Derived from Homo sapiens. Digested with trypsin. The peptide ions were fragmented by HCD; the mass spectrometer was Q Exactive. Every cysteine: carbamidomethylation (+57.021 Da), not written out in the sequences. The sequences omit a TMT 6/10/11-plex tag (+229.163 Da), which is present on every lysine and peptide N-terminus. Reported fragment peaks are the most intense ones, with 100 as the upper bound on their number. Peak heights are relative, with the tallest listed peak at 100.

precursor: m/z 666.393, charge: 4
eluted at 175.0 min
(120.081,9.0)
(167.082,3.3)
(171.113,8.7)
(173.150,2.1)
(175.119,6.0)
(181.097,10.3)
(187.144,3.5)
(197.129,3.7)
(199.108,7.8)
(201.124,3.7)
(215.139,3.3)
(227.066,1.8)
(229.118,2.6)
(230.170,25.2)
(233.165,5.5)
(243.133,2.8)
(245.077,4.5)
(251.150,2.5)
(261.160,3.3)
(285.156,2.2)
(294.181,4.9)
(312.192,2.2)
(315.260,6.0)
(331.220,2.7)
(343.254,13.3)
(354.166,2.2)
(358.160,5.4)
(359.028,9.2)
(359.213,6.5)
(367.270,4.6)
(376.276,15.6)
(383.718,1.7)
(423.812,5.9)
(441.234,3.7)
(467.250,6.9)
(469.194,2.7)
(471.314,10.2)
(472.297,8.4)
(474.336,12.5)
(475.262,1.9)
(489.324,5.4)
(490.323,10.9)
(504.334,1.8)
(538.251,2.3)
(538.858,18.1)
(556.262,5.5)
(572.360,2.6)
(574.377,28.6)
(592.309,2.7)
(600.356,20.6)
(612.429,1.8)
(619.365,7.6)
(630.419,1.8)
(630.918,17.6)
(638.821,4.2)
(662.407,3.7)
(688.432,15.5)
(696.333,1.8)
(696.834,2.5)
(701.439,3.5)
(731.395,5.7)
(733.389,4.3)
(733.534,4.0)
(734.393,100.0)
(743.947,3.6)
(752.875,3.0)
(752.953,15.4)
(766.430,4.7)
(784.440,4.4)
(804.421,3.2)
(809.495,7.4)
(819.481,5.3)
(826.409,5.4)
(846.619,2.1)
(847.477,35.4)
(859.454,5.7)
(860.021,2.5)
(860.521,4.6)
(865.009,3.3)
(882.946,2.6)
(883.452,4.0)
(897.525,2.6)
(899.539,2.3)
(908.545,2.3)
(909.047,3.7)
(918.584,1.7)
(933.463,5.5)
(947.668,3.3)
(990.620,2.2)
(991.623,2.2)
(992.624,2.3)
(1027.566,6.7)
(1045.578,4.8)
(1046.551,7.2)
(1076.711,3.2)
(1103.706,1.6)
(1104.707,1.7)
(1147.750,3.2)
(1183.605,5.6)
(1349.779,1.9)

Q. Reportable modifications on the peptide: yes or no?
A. No modification to report.

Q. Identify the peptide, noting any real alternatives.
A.
1. IFEDIPTLEDLAETLKK | very strong

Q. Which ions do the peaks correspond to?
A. imm. F at 120.08, internal PT-CO at 171.11, internal PT-H2O at 181.10, internal TL-CO at 187.14, internal TL-H2O at 197.13, internal PT at 199.11, internal DI-CO at 201.12, internal TL at 215.14, internal ED-H2O at 227.07, internal DI at 229.12, tag ion at 230.17, internal LE at 243.13, internal ED at 245.08, internal IPT-H2O at 294.18, internal IPT at 312.19, a1+ at 315.26, b1+ at 343.25, internal EDI at 358.16, y2++ at 367.27, y1+ at 376.28, y3++ at 423.81, internal PTLE at 441.23, y4++ at 474.34, b2+ at 490.32, y5++ at 538.86, internal PTLED at 556.26, y6++ at 574.38, b3+ at 619.37, y7++ at 630.92, y8++ at 688.43, internal ETLK at 701.44, y2+ at 733.53, b4+ at 734.39, y9-H2O++ at 743.95, y9++ at 752.95, y10++ at 809.50, a5+ at 819.48, y3+ at 846.62, b5+ at 847.48, y11++ at 860.02, y11++ iso1 at 860.52, y12-H2O++ at 899.54, y12++ at 908.55, y12++ iso1 at 909.05, y4+ at 947.67, b7-H2O+ at 1027.57, b7+ at 1045.58, y5+ at 1076.71, y6+ at 1147.75

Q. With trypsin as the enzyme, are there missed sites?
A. Missed after K16; count 1.